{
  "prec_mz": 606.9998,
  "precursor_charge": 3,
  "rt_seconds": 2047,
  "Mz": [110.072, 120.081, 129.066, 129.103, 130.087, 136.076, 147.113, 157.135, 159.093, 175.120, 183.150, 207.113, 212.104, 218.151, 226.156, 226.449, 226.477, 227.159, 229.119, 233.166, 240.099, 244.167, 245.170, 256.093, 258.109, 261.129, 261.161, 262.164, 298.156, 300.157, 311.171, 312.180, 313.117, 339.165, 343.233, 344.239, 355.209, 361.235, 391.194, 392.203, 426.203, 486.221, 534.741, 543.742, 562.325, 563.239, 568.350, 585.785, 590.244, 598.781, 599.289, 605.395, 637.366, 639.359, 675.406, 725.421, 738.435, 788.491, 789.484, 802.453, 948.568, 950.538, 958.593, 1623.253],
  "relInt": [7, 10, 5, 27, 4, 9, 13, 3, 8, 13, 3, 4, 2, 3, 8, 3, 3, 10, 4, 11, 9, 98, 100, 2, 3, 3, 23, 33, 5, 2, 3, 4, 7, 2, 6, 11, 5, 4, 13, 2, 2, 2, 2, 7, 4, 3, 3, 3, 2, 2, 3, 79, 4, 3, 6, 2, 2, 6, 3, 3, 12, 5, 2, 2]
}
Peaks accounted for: y1 = 147.113, y2 = 218.151, y3 = 355.209, y6 = 639.359, y7 = 738.435, y9 = 948.568, b2 = 258.109, b4 = 486.221, y1-18 = 129.103, y1-17 = 130.087, b2-18 = 240.099, b3-18 = 339.165, immonium H = 110.072, immonium W = 159.093
Peptide: EQVEAWKPIVNAVHAK
Probability: 0.90
Also possible: -
Calculated monoisotopic mass: 1817.9788 Da
Error: -0.7 ppm
Share of listed intensity explained: 15%
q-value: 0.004
Measured neutral mass: 1817.978 Da

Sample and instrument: Proteolysis: trypsin. These are HCD spectra.